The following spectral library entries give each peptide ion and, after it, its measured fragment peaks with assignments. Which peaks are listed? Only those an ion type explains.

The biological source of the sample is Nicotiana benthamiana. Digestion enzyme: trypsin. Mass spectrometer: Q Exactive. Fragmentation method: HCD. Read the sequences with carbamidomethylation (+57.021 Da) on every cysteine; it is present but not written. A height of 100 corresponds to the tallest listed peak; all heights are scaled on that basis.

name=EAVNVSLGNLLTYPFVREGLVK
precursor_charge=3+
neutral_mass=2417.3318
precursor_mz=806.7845
#m/z,相対強度,帰属
173.092,100,a2
183.076,7,b2-H2O
186.123,9,int(VN-CO)
201.086,28,b2
214.118,21,int(VN)
228.133,10,int(NL)
282.145,9,b3-H2O
283.139,21,int(NVS-H2O)
285.155,11,int(AVN)
300.154,8,b3
301.150,8,int(NVS)
341.217,9,int(NLL)
386.200,6,a4
396.184,9,b4-H2O
397.173,5,b4-NH3
414.196,12,b4
485.270,13,a5
495.255,10,b5-H2O
513.260,5,b5
522.813,5,y9++
711.410,7,y12++
713.382,5,b7
824.969,4,y14++
853.482,23,y15++
910.028,11,y16++
945.034,5,y17-NH3++
953.539,41,y17++
1003.071,8,y18++
1003.582,11,y18++ 13C
1044.617,50,y9
1060.095,12,y19++
1207.680,21,y10
1308.728,34,y11
1421.810,20,y12
//
Assignment confidence: confident

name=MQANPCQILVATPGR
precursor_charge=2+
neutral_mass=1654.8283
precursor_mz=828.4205
#m/z,相対強度,帰属
158.092,7,y1-NH3
175.118,22,y1
260.105,41,b2
329.191,28,y3
331.141,15,b3
386.147,9,int(PCQ)
430.238,14,y4
445.187,9,b4
501.279,29,y5
600.345,20,y6
606.335,9,y11++
612.318,6,int(PCQIL)
713.423,24,y7
826.513,16,y8
954.566,10,y9
1114.596,8,y10
1211.651,100,y11
1325.704,22,y12
1396.732,34,y13
//
Assignment confidence: confident

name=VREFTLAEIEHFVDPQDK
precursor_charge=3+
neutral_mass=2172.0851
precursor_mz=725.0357
#m/z,相対強度,帰属
187.144,39,int(TL-CO)
197.128,13,int(TL-H2O)
215.139,13,int(TL)
226.118,12,int(PQ)
244.128,11,y4++
262.139,17,y2
341.144,10,int(DPQ)
487.250,100,y4
493.236,12,y8++
602.273,8,y5
615.319,18,b5-H2O
663.344,32,b11++
701.341,14,y6
728.407,9,b6-H2O
736.878,21,b12++
746.423,8,b6
786.415,13,b13++
817.460,14,b7
835.413,9,b14-NH3++
843.926,93,b14++
848.410,23,y7
946.498,42,b8
985.468,14,y8
1059.580,15,b9
1188.626,49,b10
//
Assignment confidence: confident

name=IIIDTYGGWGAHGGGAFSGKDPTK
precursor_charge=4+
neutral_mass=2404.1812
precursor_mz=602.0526
#m/z,相対強度,帰属
159.091,6,imm(W)
189.087,8,int(DT-CO)
199.180,100,a2
201.123,15,int(ID-CO)
217.080,9,int(DT)
227.175,47,b2
229.118,28,int(ID)
237.122,20,int(TY-CO)
248.159,5,y2
265.118,5,int(TY)
312.154,9,int(IDT-H2O)
327.201,5,y3-H2O
330.165,12,int(IDT)
345.212,55,y3
460.240,7,y4
562.932,4,y18+++
617.292,7,y19+++
629.810,13,y13++
693.841,18,y15++
732.388,12,y7
786.878,9,y16++
815.387,19,y17++
834.893,7,y18-H2O++
843.900,85,y18++
879.454,6,y8
925.432,34,y19++
975.955,23,y20++
1024.466,10,y21-H2O++
1033.470,31,y21++
1064.532,6,y11
1121.555,20,y12
1258.623,8,y13
//
Assignment confidence: confident

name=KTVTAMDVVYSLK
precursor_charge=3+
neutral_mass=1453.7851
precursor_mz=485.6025
#m/z,相対強度,帰属
171.149,8,int(VV-CO)
173.092,4,int(TA)
173.127,12,int(TV-CO)
187.107,19,int(DV-CO)
199.143,6,int(VV)
201.123,8,int(TV)
212.138,3,b2-H2O
215.102,9,int(DV)
223.107,3,int(YS-CO)
230.148,3,b2
233.091,5,int(YS-H2O)
235.143,8,int(VY-CO)
242.185,4,y2-H2O
247.074,13,int(MD)
251.101,6,int(YS)
260.196,21,y2
263.138,10,int(VY)
305.183,3,y5++
311.206,4,b3-H2O
314.170,6,int(DVV)
318.111,5,int(AMD)
329.216,11,b3
332.159,13,int(VYS-H2O)
347.227,45,y3
350.169,15,int(VYS)
373.206,3,int(TVTA)
412.255,9,b4-H2O
419.157,9,int(TAMD)
430.264,8,b4
473.306,5,a5
483.291,27,b5-H2O
492.282,7,y4-H2O
501.301,63,b5
510.290,100,y4
591.346,3,y5-H2O
609.358,95,y5
614.330,5,b6-H2O
632.340,18,b6
708.426,27,y6
729.355,9,b7-H2O
747.367,85,b7
818.439,4,a8
823.452,48,y7
828.423,7,b8-H2O
846.436,24,b8
945.507,2,b9
954.493,4,y8
//
Assignment confidence: confident